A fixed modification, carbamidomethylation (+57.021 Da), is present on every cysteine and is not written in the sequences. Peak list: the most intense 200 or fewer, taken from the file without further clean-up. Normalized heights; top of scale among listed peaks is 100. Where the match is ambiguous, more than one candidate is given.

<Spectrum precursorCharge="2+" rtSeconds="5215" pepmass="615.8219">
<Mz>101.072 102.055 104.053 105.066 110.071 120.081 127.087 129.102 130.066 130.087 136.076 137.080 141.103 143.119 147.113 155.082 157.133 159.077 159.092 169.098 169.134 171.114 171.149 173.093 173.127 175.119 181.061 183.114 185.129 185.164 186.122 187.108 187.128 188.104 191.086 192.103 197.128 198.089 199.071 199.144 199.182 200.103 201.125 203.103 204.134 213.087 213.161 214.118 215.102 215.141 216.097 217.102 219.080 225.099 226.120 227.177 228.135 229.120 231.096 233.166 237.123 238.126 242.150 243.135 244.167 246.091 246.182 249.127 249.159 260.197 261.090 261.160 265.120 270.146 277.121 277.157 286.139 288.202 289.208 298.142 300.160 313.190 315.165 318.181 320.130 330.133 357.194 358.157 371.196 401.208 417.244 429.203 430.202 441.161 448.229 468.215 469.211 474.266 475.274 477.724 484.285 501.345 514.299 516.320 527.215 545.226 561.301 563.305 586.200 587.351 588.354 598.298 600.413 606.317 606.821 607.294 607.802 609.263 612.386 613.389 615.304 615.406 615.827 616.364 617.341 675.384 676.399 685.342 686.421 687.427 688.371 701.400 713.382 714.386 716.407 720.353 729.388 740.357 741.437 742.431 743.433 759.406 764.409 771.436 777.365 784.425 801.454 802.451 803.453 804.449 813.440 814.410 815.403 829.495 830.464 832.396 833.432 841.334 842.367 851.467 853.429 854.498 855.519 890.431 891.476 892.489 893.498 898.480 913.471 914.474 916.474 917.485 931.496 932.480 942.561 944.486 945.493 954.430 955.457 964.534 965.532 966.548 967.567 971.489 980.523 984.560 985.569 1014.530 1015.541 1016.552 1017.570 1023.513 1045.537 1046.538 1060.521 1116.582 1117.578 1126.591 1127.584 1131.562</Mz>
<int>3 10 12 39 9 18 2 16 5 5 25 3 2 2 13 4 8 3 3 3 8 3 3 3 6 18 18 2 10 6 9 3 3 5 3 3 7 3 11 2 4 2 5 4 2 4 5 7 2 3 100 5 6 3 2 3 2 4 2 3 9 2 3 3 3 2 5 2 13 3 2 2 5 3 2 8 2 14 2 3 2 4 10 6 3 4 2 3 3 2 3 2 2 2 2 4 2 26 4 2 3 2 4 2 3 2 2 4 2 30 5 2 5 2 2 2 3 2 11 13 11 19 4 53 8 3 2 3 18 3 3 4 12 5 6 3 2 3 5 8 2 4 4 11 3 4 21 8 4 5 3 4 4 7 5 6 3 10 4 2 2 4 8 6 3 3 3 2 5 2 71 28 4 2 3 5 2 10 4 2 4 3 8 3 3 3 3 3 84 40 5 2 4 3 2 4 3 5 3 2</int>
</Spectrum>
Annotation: 101.072 = imm(Q); 102.055 = imm(E); 143.119 = int. LG-CO; 171.114 = int. LG; 175.119 = y1+; 185.164 = int. VL-CO; 187.108 = int. VD-CO; 188.104 = a2+; 198.089 = b2-H2O+; 199.071 = b2-NH3+; 213.161 = int. VL; 215.102 = int. VD; 215.141 = int. EI-CO; 216.097 = b2+; 217.102 = b2+ iso1; 228.135 = int. QV; 243.135 = int. EI; 288.202 = y2+; 289.208 = y2+ iso1; 298.142 = b3-NH3+; 315.165 = b3+; 417.244 = y3+; 474.266 = y4+; 527.215 = b5-H2O+; 545.226 = b5+; 563.305 = y10-H2O++; 587.351 = y5+; 588.354 = y5+ iso1; 686.421 = y6+; 687.427 = y6+ iso1; 740.357 = b7-NH3+; 784.425 = y7-NH3+; 801.454 = y7+; 802.451 = y7+ iso1; 803.453 = y7+ iso2; 916.474 = y8+; 917.485 = y8+ iso1; 1015.541 = y9+; 1016.552 = y9+ iso1
Peptide call: SQVDDVLGEIR
Match confidence: high
Mods: none
Theoretical neutral mass: 1229.6252 Da
Cleavages seen: 9 of 10
Observed mass: 1229.629 Da
Order not shown by the fragments: S1-Q2

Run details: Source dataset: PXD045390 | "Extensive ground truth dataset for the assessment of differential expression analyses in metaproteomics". Peptides were produced with trypsin as the protease. How were the spectra acquired? On Orbitrap Exploris 480, using HCD.